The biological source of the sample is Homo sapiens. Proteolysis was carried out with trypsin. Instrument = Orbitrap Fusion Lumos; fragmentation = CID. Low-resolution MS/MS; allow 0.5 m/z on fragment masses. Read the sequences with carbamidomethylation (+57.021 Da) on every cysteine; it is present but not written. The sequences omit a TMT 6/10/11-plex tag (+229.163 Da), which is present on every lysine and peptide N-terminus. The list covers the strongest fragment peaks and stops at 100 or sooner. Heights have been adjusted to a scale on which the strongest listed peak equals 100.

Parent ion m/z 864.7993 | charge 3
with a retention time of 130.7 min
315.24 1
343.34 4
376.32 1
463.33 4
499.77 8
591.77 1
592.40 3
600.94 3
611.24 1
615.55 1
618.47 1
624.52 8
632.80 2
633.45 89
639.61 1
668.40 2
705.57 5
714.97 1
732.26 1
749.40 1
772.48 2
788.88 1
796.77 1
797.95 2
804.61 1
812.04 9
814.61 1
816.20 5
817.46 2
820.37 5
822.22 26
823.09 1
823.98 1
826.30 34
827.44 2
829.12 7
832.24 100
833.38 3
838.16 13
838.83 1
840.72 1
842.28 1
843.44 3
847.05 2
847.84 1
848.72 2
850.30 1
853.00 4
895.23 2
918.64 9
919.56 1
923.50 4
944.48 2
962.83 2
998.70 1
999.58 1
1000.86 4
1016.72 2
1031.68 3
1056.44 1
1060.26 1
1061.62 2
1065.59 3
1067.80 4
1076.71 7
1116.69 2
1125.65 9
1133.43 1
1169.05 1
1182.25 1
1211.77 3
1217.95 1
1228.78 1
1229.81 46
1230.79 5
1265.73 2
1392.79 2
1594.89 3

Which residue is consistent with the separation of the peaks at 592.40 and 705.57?
A residue mass of 113.08, that of leucine or isoleucine (L/I), matches the observed gap of 113.17.

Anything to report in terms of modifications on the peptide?
Yes, it carries phosphorylation on T10.

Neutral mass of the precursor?
2591.376 Da, found by subtracting 1.00728 from the m/z and multiplying the difference by 3.

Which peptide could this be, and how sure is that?
LPNNSSRPST(ph)PTINVLESK, probability 90% or LPNNSSRPS(ph)TPTINVLESK, probability 5%
The fragments leave the site open.

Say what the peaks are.
463.33 y2, 592.40 y3, 705.57 y4, 918.64 y6, 1031.68 y7, 1229.81 y9, 1594.89 y12, 797.95 y12++, 1125.65 y18++, 343.34 b1, 499.77 b7++, 838.16 b13++, 895.23 b14++, 1065.59 b17++, 1211.77 y9-H2O, 1076.71 y18-H3PO4++, 1265.73 b10-H3PO4, 633.45 b10-H3PO4++, 772.48 b12-H2O++, 829.12 b13-H2O++, 832.24 p-H3PO4+++, 919.56 y6 isotope, 1230.79 y9 isotope

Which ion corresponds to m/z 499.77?
Ion b7++ is the peak at m/z 499.77: the first 7 residues (LPNNSSR), charge 2+.

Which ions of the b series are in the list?
b1, b7, b13, b14 and b17.

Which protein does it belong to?
Histone-lysine N-methyltransferase EZH2 (EZH2, Q15910), residues 358 to 376.